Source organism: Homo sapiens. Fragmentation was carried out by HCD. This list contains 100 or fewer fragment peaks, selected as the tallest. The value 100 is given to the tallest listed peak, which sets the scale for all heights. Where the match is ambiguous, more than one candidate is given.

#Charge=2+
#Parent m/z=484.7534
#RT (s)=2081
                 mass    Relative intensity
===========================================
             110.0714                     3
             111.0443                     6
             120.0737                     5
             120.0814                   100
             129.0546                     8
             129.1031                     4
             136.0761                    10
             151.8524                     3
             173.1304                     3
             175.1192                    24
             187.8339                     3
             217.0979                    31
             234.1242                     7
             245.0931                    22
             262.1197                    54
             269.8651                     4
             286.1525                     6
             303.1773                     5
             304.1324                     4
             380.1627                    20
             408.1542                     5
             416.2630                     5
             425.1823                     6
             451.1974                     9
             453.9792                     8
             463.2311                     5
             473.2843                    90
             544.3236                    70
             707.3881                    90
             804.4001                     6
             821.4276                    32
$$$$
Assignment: FNYAGLQR
Assignment confidence: almost certain, 99%
Mods: none | Elemental formula: C44H65N13O12 | Error: +4.8 ppm | Explained intensity: 82% | Protein match: Beta-glucuronidase (GUSB, P08236) | Taxon: Homo sapiens | Neutral mass: 967.492 Da
What each peak is:
* 120.0814 = Imm-F
* 707.3881 = y6
* 473.2843 = y4
* 544.3236 = y5
* 262.1197 = b2
* 821.4276 = y7
* 175.1192 = y1
* 245.0931 = b2-NH3
* 136.0761 = Imm-Y
* 234.1242 = a2
* 286.1525 = y2-NH3
* 804.4001 = y7-NH3
* 425.1823 = b3
* 303.1773 = y2
* 408.1542 = b3-NH3
* 416.2630 = y3